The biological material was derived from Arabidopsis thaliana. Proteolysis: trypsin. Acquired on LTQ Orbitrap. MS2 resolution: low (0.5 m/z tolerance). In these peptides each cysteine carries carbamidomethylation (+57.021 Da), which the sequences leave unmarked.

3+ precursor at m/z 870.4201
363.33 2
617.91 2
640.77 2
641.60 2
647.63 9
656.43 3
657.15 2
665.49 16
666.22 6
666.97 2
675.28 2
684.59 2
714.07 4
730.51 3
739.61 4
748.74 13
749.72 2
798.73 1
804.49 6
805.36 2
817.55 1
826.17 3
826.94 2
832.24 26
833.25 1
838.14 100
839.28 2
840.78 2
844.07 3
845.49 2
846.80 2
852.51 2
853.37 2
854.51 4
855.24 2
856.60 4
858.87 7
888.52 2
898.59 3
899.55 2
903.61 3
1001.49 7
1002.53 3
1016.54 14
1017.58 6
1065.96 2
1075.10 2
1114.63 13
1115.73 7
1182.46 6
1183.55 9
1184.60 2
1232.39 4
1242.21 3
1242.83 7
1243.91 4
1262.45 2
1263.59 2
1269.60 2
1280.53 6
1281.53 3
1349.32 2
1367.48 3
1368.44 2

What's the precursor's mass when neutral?
From (m/z − 1.00728) × 3 we get 2608.238 Da.

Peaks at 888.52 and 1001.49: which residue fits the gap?
With a residue mass of 113.08, leucine or isoleucine (L/I) matches the gap of 112.97.

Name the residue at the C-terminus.
Lysine, i.e. K.

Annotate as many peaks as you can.
363.33 = y3 | 656.43 = b12-H2O^2 | 665.49 = b12^2 | 714.07 = b13^2 | 730.51 = b6 | 748.74 = b14-H3PO4^2 or y13^2 | 804.49 = y7 | 805.36 = y7 iso1 | 838.14 = p-H3PO4^3 | 854.51 = b16-H3PO4^2 | 888.52 = b8 | 903.61 = b16^2 | 1001.49 = b9 | 1002.53 = b9 iso1 | 1016.54 = y9 | 1114.63 = b10 | 1115.73 = b10 iso1 | 1183.55 = y10 | 1184.60 = y10 iso1 | 1242.83 = b11 | 1243.91 = b11 iso1 | 1263.59 = y11-NH3 | 1269.60 = y12-H3PO4 | 1280.53 = y11 | 1281.53 = y11 iso1 | 1367.48 = y12 | 1368.44 = y12 iso1

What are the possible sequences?
TRETLESALLKSPS[+79.9663]PDNNNVSEK (prob. 98%)

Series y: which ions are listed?
y3, y7, y9, y10, y11 and y12.

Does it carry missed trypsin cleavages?
Uncut after R2 and K11; total 2.